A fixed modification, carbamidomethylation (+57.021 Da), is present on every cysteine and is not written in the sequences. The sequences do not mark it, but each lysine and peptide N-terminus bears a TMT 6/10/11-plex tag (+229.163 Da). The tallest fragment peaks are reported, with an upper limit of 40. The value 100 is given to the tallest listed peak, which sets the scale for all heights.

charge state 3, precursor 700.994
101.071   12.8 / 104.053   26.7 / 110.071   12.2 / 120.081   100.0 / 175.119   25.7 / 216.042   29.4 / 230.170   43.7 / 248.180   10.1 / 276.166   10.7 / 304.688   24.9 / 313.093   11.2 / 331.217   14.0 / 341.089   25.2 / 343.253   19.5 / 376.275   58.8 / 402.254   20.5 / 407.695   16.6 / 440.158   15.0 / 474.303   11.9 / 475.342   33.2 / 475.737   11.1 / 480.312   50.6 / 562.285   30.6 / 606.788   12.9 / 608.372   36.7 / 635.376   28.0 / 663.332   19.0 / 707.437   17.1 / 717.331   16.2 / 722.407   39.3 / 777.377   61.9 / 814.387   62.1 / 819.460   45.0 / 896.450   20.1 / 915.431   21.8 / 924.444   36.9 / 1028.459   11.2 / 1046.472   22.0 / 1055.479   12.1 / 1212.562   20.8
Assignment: TACTNFMMTPY(+79.97)VVTR, confident, 99%
Chemical formula: C85[13C]4H143N21[15N]O28PS3
Theoretical neutral mass: 2099.9446 Da
Backbone bonds with an ion: 13 of 14
Protein: Mitogen-activated protein kinase 9 (Mapk9, Q9WTU6)
Location: 175-189
Species: Mus musculus
Order not shown by the fragments: none
Marked peaks: y1 = 175.119 | y2 = 276.166 | y4 = 474.303 | y5 = 717.331 | y6 = 814.387 | y6++ = 407.695 | y7 = 915.431 | y8 = 1046.472 | b1 = 331.217 | b2 = 402.254 | b3 = 562.285 | b4 = 663.332 | b5 = 777.377 | b6 = 924.444 | b7 = 1055.479 | y8-H2O = 1028.459 | a6 = 896.450 | PY(+79.97)-CO internal = 313.093 | PY(+79.97) internal = 341.089 | PY(+79.97)V internal = 440.158 | immonium M = 104.053 | immonium F = 120.081 | immonium Y(ph) = 216.042 | cleaved tag = 230.170

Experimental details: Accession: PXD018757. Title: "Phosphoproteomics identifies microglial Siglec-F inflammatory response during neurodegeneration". Organism: Mus musculus. Experimental condition: method: TMT labelled, phosphopeptide enrichment, LC-MS/MS; extract: phosphotyrosine enrichment. Proteins were digested with trypsin. Fragmentation by HCD.